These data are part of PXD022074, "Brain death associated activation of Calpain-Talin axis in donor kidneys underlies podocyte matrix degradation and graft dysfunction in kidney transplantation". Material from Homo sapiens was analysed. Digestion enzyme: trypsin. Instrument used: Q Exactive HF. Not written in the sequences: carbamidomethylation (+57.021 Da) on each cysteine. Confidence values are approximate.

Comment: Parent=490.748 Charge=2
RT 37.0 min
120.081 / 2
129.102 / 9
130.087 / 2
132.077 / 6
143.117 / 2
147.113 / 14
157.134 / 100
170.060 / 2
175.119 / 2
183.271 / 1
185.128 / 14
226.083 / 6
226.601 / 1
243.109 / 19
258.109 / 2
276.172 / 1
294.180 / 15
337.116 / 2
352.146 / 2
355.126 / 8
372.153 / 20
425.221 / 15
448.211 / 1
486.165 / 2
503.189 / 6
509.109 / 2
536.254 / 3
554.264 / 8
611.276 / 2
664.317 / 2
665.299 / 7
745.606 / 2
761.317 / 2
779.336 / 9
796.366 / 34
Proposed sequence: AINQEMFK
Estimated confidence: 99%
Alternatives: none
Molecular formula: C43H69N11O13S
Calculated monoisotopic mass: 979.4797 Da
Bonds covered: 5 of 7
Taxon: Homo sapiens
Observed mass: 979.481 Da
Order taken from the database: A1-I2, N3-Q4
What each peak is: a2 at 157.134 | y6 at 796.366 | int(NQE) at 372.153 | int(NQ) at 243.109 | y3 at 425.221 | y2 at 294.180 | b2 at 185.128 | y1 at 147.113 | y1-H2O at 129.102 | y6-NH3 at 779.336 | y4 at 554.264 | y5-NH3 at 665.299 | int(NQEM) at 503.189 | y4-H2O at 536.254 | y1-NH3 at 130.087 | y5-H2O at 664.317 | int(QE) at 258.109 | immonium F at 120.081 | y2-H2O at 276.172